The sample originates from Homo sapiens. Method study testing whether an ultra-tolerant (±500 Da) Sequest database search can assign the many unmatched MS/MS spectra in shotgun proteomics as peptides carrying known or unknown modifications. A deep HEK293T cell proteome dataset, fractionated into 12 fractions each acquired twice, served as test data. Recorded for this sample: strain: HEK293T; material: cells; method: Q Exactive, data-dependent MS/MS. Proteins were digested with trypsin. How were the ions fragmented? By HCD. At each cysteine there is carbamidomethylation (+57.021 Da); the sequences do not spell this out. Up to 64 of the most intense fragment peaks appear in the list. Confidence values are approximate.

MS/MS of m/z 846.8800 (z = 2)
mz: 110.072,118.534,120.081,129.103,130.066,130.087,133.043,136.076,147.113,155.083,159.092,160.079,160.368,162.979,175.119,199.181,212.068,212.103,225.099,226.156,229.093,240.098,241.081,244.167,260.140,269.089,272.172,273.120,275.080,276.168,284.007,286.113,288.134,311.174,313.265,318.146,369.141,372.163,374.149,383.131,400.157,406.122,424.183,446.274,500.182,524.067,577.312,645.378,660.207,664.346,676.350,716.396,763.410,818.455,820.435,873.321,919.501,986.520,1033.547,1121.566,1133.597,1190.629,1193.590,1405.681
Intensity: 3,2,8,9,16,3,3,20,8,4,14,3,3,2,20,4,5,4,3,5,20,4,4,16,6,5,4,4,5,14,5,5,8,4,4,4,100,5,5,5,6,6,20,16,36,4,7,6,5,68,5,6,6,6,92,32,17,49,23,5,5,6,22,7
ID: (-17.03)-QEQMCNVGVSMGLTR
Confidence: 99%
Also possible: none
PTMs: cyclisation to pyroglutamate on the N-terminus | Elemental formula: C67H113N21O24S3 | Matched intensity: 59% | Protein match: Guanine nucleotide-binding protein-like 3 (GNL3, Q9BVP2) | Residues the ladder does not order: Q1-E2, G12-L13
What each peak is: imm. C(cam) at 133.04 | y1 at 175.12 | b2 at 241.08 | internal-CN at 275.08 | y2 at 276.17 | internal-VSM at 318.15 | b3 at 369.14 | internal-CNV at 374.15 | internal-MCN at 406.12 | y4 at 446.27 | b4 at 500.18 | y5 at 577.31 | b5 at 660.21 | y6 at 664.35 | y7 at 763.41 | y8 at 820.44 | b7 at 873.32 | y9 at 919.50 | y10 at 1033.55 | y11 at 1193.59